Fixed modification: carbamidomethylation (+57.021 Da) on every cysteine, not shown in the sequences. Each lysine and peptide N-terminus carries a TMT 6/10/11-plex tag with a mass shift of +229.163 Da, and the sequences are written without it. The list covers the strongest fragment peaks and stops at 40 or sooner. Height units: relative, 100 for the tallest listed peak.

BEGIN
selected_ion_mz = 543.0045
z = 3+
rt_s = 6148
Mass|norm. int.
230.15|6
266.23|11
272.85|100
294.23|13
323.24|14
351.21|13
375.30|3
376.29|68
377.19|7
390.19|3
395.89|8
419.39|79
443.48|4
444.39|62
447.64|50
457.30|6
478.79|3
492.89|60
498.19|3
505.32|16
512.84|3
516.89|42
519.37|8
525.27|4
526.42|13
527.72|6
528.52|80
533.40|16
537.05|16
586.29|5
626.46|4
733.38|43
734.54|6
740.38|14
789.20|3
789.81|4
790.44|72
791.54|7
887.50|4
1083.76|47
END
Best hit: SLVGFGPPVPAK
Reliability: 0.99
Alternatives: none
Mods: only the fixed ones | Chemical formula: C72[13C]8H129N15[15N]2O18 | Calculated mass: 1625.9911 Da | Bonds covered: 7 of 11 | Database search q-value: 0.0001 | Source protein: SRC kinase signaling inhibitor 1 (Srcin1, Q9QWI6) | Position in protein: 617-628 | Species: Mus musculus | Neutral mass: 1625.992 Da
What each peak is: y3^2 = 272.85 | y6^2 = 419.39 | b6 = 790.44 | y1 = 376.29 | b7^2 = 444.39 | b8^2 = 492.89 | y7^2 = 447.64 | b9 = 1083.76 | b5 = 733.38 | precursor-H2O^3 = 537.05 | b9-H2O^2 = 533.40 | y5 = 740.38 | y3-H2O = 526.42 | b6^2 = 395.89 | b6 isotope = 791.54 | y1 isotope = 377.19 | b5 isotope = 734.54 | b4 = 586.29 | b7 = 887.50

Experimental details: The sample was sourced from Mus musculus. The protein sample was treated with trypsin for digestion. Fragmentation by CID. Fragment tolerance: 0.5 m/z.